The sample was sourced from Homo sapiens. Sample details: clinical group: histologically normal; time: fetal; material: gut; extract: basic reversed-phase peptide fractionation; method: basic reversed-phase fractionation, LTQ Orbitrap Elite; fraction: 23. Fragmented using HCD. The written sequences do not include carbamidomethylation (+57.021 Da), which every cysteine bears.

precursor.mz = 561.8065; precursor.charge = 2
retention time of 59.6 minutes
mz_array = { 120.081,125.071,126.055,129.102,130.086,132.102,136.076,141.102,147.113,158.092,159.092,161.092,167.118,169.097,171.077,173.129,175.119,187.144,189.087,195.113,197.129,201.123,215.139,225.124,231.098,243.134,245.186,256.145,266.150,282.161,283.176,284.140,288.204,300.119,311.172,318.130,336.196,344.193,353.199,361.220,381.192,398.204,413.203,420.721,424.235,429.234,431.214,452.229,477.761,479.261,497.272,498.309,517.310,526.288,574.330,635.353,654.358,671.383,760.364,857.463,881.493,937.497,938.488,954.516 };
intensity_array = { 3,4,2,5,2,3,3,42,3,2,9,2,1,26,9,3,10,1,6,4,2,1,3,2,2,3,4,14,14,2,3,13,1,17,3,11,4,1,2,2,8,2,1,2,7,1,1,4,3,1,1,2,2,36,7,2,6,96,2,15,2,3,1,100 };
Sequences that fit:
- APPWPGGVSVR - near certain, 99%
Chemical formula: C52H79N15O13; Precursor error: +0.2 ppm; From protein: Rab-like protein 6 (RABL6, Q3YEC7); Protein positions: 517-527; Order not fixed by the main ion series: G7-V8, S9-V10
Fragment matches: 954.516 y9, 671.383 y7, 141.102 a2, 526.288 y10(2+), 169.097 b2, 857.463 y8, 256.145 PW-CO internal, 266.150 b3, 284.140 PW internal, 175.119 y1, 159.092 W immonium, 381.192 PPW internal, 424.235 a4, 574.330 y6, 654.358 y7-NH3, 336.196 y7(2+), 195.113 PP internal, 452.229 b4, 311.172 PGGV internal, 477.761 y9(2+), 937.497 y9-NH3, 517.310 y5, 420.721 y8-NH3(2+), 158.092 y1-NH3, 361.220 y3, 398.204 PGGVS internal, 497.272 PGGVSV internal, 167.118 PP-CO internal, 344.193 y3-NH3, 429.234 y8(2+)